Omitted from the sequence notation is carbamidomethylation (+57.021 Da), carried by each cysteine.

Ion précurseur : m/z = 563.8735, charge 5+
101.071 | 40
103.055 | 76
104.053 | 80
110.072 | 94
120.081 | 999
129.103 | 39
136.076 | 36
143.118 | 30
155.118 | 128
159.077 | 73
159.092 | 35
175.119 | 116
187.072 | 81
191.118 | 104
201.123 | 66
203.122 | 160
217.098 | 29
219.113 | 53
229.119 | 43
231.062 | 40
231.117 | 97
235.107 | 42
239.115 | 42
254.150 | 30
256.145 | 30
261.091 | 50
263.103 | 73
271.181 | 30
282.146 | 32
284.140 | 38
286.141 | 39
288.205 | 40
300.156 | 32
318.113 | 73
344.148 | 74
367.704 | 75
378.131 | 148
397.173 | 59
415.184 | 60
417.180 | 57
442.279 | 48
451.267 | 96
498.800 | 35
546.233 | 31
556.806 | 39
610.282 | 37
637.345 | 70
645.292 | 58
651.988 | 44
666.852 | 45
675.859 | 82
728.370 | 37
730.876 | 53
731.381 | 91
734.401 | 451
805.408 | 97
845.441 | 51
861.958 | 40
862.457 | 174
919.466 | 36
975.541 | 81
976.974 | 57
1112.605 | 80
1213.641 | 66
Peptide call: VMEGLDAFDDLMQHTHIQPWYLR, very strong
Mods: none
Elemental formula: C127H187N33O36S2
Theoretical neutral mass: 2814.3258 Da
Precursor error: +1.9 ppm
Explained intensity: 88%
Cleavages seen: 17 of 22
Taxon: Homo sapiens
Stretches of unproven order: V1-M2, E3-G4, L5-D6, A7-F8, M12-Q13
Assignments: 120.081 imm F, 734.401 y(5), 862.457 y(6), 203.122 a(2), 378.131 internal FDD, 175.119 y(1), 191.118 internal AF-CO, 231.117 b(2), 805.408 y(12)^2, 451.267 y(3), 110.072 imm H, 731.381 y(11)-NH3^2, 675.859 y(10)^2, 187.072 internal EG, 975.541 y(7), 1112.605 y(8), 104.053 imm M, 367.704 y(5)^2, 344.148 internal DDL, 159.077 internal EG-CO, 263.103 internal FD, 318.113 internal MEG, 637.345 y(4), 201.123 internal LD-CO, 1213.641 y(9), 415.184 internal EGLD, 645.292 b(6), 417.180 b(4), 976.974 y(15)^2, 730.876 y(11)-H2O^2, 219.113 internal AF, 845.441 y(6)-NH3, 261.091 internal ME, 666.852 y(10)-H2O^2, 229.119 internal LD, 239.115 internal HT, 235.107 internal FD-CO, 231.062 internal DD, 101.071 imm Q, 861.958 y(13)^2, 288.205 y(2), 556.806 y(8)^2, 286.141 internal GLD, 284.140 internal PW, 136.076 imm Y, 919.466 y(14)^2, 159.092 imm W, 300.156 internal EGL, 282.146 internal EGL-H2O, 256.145 internal PW-CO, 271.181 y(2)-NH3

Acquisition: Organism of origin: Homo sapiens. Proteins were proteolysed with trypsin. The experiment used HCD for fragmentation.